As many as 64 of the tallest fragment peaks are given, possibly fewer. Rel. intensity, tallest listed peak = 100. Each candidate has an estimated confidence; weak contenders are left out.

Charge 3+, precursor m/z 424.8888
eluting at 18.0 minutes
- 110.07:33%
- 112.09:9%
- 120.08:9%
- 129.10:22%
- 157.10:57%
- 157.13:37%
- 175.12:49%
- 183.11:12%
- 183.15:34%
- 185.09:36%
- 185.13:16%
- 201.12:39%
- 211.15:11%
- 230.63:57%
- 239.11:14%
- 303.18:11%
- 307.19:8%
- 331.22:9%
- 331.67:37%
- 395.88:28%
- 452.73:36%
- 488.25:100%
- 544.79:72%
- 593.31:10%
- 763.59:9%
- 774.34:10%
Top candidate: SPLAIESDERR
Match confidence: firm
Modified residues: none | Formula: C52H89N17O20 | Calculated mass: 1271.6470 Da | Share of listed intensity explained: 80% | From protein: Ribonuclease R (rnr, A0A0H3CAS2) | Position in protein: 430-440 | Organism: Caulobacter vibrioides | Order not fixed by the main ion series: I5-E6, S7-D8
Fragment annotation: imm(R-NH3) (112.09), a2 (157.10), int LA-CO (157.13), y1 (175.12), int PL-CO (183.15), b2 (185.09), int LA (185.13), int PL (211.15), y3^2 (230.63), y2 (331.22), y5^2 (331.67), y10^3 (395.88), y7^2 (452.73), y8^2 (488.25), y9^2 (544.79), y10^2 (593.31), y6-NH3 (774.34)

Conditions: Species: Caulobacter vibrioides. Recorded for this sample: strain: NA1000 derivative; material: cells; extract: anti-FLAG co-immunoprecipitation after formaldehyde crosslinking. Digestion: trypsin. Instrument: Q Exactive Plus; fragmentation: HCD.